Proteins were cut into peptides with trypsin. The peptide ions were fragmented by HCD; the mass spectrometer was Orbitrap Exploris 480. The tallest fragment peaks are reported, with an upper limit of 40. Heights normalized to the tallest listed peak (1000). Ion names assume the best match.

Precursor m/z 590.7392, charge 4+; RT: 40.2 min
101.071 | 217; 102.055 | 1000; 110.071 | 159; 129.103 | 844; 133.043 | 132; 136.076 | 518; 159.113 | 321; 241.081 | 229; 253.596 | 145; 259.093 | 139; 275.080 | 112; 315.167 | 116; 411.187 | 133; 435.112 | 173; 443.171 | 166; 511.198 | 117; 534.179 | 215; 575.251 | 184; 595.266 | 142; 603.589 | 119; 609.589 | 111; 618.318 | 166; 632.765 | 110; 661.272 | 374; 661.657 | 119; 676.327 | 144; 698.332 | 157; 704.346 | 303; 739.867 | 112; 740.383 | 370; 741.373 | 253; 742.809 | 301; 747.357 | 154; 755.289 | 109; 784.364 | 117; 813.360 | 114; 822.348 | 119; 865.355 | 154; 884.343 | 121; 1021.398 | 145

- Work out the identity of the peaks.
  imm. E at 102.055; imm. H at 110.071; a1 at 133.043; imm. Y at 136.076; b2 at 275.080; b3 at 435.112; y7(2+) at 511.198; b4 at 534.179; y8(2+) at 575.251; y4 at 595.266; y15(3+) at 609.589; y9(2+) at 632.765; y10(2+) at 661.272; y11(2+) at 742.809; y5 at 755.289; y14(2+) at 865.355; y6 at 884.343; y7 at 1021.398

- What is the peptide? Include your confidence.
  1. C(+57.02)NC(+57.02)VPSGTYGN(+0.98)KHEC(+57.02)PC(+57.02)YR (confidence 98%)

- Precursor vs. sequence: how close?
  Theoretical m/z 590.7382; mass error +1.6 ppm.

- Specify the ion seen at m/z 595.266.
  Assignment for m/z 595.266: y4, i.e. the last 4 residues (PCYR), charge 1+.